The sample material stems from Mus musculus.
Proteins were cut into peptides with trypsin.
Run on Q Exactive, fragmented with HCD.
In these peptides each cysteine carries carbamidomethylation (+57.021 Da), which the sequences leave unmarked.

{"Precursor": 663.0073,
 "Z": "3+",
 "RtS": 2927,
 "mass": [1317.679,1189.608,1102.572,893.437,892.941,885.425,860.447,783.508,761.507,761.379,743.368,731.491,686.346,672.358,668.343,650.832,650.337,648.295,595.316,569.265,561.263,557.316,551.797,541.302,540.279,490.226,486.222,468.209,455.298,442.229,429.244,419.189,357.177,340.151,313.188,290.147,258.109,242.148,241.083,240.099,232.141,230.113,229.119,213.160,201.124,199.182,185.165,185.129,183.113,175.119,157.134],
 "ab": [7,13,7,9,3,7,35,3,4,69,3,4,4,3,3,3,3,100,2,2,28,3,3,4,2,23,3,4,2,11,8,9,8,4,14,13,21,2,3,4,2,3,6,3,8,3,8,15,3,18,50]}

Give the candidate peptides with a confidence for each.
ALQEVEQSK[GG]VLSAAEDR
Reliability: 99%

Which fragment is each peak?
a2+	157.134
y1+	175.119
LS-H2O internal	183.113
b2+	185.129
VL-CO internal	185.165
LS internal	201.124
VL internal	213.160
EV internal	229.119
SAA internal	230.113
QE-H2O internal	240.099
LQ internal	242.148
QE internal	258.109
y2+	290.147
b3+	313.188
QEV internal	357.177
y3+	419.189
SK[GG]V internal	429.244
b4+	442.229
K[GG]VL internal	455.298
QEVE internal	486.222
y4+	490.226
b5+	541.302
y9++	551.797
y5+	561.263
y10++	595.316
y6+	648.295
y11-H2O++	650.337
y11-NH3++	650.832
y7-H2O+	743.368
y7+	761.379
y8+	860.447
b8+	885.425
y15-H2O++	892.941
y15-NH3++	893.437
y10+	1189.608
y11+	1317.679